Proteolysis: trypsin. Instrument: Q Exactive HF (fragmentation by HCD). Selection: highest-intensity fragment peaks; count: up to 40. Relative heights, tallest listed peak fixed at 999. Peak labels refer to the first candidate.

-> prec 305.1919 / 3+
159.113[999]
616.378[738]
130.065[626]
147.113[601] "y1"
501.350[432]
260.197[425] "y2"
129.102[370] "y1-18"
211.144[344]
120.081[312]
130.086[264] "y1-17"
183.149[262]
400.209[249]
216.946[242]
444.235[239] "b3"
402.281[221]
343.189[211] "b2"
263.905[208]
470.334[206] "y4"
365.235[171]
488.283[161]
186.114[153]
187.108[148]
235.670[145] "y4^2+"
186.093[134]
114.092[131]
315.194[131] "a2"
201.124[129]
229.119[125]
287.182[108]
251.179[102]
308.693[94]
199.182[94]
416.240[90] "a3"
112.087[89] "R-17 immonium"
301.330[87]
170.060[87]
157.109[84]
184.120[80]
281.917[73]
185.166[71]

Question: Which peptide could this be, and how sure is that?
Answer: RWTPIIK
Estimated confidence: 0.95

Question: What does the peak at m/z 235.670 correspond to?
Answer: Peak at m/z 235.670, assigned y4^2+: the last 4 residues (PIIK), charge 2+.

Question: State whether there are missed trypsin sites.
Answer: No cut occurred after R1, so the count is 1.